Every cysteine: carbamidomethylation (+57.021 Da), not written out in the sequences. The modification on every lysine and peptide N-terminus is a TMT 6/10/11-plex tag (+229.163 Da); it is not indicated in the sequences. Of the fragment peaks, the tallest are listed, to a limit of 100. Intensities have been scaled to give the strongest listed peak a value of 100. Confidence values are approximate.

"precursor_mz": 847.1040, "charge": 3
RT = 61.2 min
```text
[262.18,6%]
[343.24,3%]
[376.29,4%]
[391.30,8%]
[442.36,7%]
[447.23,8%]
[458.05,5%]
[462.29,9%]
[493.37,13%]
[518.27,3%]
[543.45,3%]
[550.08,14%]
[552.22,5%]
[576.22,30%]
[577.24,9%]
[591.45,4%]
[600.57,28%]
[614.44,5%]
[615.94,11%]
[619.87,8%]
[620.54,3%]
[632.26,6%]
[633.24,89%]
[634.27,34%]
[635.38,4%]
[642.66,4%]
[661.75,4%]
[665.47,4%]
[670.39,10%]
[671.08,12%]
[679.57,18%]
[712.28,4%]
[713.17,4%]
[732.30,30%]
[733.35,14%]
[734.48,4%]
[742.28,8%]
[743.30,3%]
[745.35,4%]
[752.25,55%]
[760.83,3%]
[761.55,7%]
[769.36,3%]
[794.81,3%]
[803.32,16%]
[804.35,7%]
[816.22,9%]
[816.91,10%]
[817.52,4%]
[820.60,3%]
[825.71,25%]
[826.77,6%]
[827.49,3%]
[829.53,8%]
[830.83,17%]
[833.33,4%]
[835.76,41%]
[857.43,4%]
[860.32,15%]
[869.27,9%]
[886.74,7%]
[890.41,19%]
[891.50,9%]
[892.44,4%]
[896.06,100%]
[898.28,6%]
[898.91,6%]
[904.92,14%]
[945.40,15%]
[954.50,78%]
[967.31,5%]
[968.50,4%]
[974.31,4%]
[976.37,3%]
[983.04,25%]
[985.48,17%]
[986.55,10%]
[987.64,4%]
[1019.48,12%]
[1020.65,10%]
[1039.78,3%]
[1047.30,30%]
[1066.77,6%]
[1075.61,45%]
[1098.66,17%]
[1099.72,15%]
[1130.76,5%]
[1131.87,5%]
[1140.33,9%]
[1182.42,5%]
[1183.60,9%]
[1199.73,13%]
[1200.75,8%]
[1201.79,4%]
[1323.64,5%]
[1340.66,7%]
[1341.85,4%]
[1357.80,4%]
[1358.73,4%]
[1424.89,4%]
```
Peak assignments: 376.29 [y1+] | 447.23 [y2+] | 954.50 [y16++] | 632.26 [b4+] | 745.35 [b5+] | 1183.60 [b9+] | 890.41 [b15++] | 1047.30 [b18++] | 816.91 [b14-H2O++]
ID: GMTLLM[Oxidation]M[Oxidation]GSADALPEEPSAK
ID confidence: more likely than not
Next best: GM[Oxidation]TLLMM[Oxidation]GSADALPEEPSAK - less likely; GM[Oxidation]TLLM[Oxidation]MGSADALPEEPSAK - less likely
Positional isomers that this scan does not fully resolve.
Species: Homo sapiens
Observed mass: 2538.290 Da

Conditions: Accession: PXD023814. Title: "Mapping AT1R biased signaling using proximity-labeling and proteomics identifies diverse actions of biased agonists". Sampled organism(s): Homo sapiens. Recorded for this sample: material: cells (streptavidin-enriched proximity-labeled proteins); genotype: doxycycline-inducible AT1R-APEX overexpression; extract: biotin-streptavidin enrichment; method: TMT multiplexed labeling, Orbitrap. The proteins had been digested by trypsin. The technique used to fragment the peptides was CID. MS2 resolution: low (0.5 m/z tolerance).